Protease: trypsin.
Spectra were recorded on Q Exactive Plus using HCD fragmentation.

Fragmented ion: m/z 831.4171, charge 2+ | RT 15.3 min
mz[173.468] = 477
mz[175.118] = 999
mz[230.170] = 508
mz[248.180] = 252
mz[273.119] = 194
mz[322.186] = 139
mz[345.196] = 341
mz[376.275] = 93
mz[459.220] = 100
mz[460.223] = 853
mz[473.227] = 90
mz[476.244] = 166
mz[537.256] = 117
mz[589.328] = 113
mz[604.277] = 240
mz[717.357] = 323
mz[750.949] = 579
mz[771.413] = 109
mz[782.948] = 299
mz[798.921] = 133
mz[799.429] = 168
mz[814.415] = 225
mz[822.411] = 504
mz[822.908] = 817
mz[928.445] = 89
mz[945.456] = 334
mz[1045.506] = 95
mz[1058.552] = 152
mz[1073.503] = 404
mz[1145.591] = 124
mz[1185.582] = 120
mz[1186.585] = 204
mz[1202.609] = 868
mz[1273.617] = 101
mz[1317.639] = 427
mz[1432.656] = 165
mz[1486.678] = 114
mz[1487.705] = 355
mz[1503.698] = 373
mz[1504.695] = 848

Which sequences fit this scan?
[+229.1629]-DDGSLNNQLSVDR
Match probability: 99%
Also possible: n/a

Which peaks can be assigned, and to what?
175.118 (y_1), 1202.609 (y_11), 460.223 (b_2), 822.908 (p-NH3^2+), 230.170 (intact tag), 822.411 (p-H2O^2+), 1317.639 (y_12), 1073.503 (b_8), 1487.705 (b_12), 345.196 (b_1), 717.357 (b_5), 604.277 (b_4), 1186.585 (b_9), 273.119 (y_2-NH3), 476.244 (y_4), 1058.552 (y_9), 1145.591 (y_10), 1185.582 (y_11-NH3), 589.328 (y_5), 1273.617 (b_10), 459.220 (y_4-NH3), 1045.506 (a_8), 928.445 (y_8-NH3)

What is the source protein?
Delta-aminolevulinic acid dehydratase (CTHT_0051940, G0SDI8, Chaetomium thermophilum), residues 190 to 202.

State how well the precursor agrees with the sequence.
The error is -1.4 ppm, given a calculated m/z of 831.4182.